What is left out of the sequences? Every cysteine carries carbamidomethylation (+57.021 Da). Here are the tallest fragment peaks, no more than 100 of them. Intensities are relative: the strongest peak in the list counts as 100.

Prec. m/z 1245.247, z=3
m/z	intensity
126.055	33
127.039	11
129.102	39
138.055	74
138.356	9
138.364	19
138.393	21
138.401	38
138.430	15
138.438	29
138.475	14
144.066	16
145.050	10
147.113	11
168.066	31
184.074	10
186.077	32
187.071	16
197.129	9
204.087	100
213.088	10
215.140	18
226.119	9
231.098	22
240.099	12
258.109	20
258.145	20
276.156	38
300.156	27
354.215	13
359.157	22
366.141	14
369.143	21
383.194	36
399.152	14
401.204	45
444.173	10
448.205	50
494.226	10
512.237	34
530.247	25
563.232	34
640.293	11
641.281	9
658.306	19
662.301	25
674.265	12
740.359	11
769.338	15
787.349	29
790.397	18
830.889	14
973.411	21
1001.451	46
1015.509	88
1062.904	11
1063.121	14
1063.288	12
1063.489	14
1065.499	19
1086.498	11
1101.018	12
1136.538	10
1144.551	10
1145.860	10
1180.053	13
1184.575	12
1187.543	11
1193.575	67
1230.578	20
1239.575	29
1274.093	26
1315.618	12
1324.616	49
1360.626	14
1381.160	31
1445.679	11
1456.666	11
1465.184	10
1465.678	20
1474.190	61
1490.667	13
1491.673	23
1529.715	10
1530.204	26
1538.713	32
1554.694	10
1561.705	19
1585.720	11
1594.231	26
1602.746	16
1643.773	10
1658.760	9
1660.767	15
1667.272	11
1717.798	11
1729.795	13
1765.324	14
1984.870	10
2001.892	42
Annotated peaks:
129.102,y1-H2O+
147.113,y1+
187.071,b2+
197.129,int(IT-H2O)
213.088,int(TE-H2O)
215.140,int(IT)
226.119,int(PQ)
231.098,int(TE)
240.099,int(EQ-H2O)
258.109,int(EQ)
258.145,y2-H2O+
276.156,y2+
300.156,b3+
354.215,int(PQK)
359.157,int(TEQ)
383.194,b4-H2O+
401.204,b4+
444.173,int(EQEG)
448.205,y4+
512.237,b5-H2O+
530.247,b5+
563.232,y5+
640.293,b6-H2O+
641.281,b6-NH3+
658.306,b6+
662.301,y6+
769.338,b7-H2O+
787.349,b7+
790.397,y7+
830.889,y15++
973.411,b9+
1001.451,y18++
1015.509,y9+
1065.499,y19++
1086.498,b10+
1101.018,y20++
1136.538,y21++
1144.551,y10+
1180.053,y22++
1187.543,b11+
1230.578,y23++
1239.575,p-NH3+++
1274.093,y24++
1315.618,y25-H2O++
1324.616,y25++
1360.626,y12+
1381.160,y26++
1445.679,y27++
1456.666,y13-H2O+
1465.184,y28-H2O++
1465.678,y28-NH3++
1474.190,y28++
1529.715,y29-H2O++
1530.204,y29-NH3++
1538.713,y29++
1561.705,y14+
1594.231,y30-NH3++
1602.746,y30++
1643.773,b31++
1658.760,y31-NH3++
1660.767,y15+
1667.272,y31++
1717.798,y32++
1729.795,b33++
1765.324,y33-H2O++
1984.870,y18-NH3+
2001.892,y18+
Candidate: ADITEQEGEITSTSAAKPEDVSNDTEPQKVN(+0.98)GDEK (99%)
Modifications: deamidation on N31
Molecular formula: C152H245N41O68
Bond coverage: 27 of 34
From protein: RCC1-like domain-containing protein (A0A8R2ARB8)
Residues: 461-495
Measured neutral mass: 3732.719 Da

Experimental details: Origin (species): Bombyx mori. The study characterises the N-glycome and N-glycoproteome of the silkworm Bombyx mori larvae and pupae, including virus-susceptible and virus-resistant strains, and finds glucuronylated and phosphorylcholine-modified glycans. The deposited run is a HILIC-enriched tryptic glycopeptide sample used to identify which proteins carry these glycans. Protease used: trypsin. Tandem mass spectra were obtained on Q Exactive HF by means of HCD fragmentation.